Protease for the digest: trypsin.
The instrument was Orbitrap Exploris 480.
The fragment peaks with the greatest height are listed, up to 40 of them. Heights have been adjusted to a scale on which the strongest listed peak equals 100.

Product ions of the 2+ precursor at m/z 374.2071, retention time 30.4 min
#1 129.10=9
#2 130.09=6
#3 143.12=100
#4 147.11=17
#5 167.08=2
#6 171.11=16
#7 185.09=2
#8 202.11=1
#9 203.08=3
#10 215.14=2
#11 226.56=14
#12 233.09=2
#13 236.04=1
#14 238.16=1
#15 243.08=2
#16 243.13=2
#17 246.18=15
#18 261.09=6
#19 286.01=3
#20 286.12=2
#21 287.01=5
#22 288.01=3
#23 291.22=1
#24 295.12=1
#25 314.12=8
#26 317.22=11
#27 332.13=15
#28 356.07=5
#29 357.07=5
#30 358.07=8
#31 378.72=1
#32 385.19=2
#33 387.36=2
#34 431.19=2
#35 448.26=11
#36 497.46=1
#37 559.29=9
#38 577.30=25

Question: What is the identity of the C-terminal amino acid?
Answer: It is lysine (K).

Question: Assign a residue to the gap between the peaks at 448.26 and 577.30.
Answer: The match is glutamate (E): gap 129.04, residue mass 129.04.

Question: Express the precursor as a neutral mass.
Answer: A neutral mass of 746.400 Da follows from (m/z − 1.00728) × 2.

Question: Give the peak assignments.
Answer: 129.10: y1-H2O, 130.09: y1-NH3, 143.12: a2, 147.11: y1, 171.11: b2, 203.08: int(MA), 215.14: int(LE-CO), 233.09: int(EM-CO), 243.13: int(LE), 246.18: y2, 261.09: int(EM), 314.12: int(EMA-H2O), 317.22: y3, 332.13: int(EMA), 431.19: b4, 448.26: y4, 559.29: y5-H2O, 577.30: y5

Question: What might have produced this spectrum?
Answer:
1. GLEMAVK (very high)

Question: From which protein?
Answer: Flagellin (JM64_06490, A0A172T3V7, Fervidobacterium pennivorans), residues 58 to 64 (other genes whose proteins hold it: 6).

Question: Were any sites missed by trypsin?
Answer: No, none.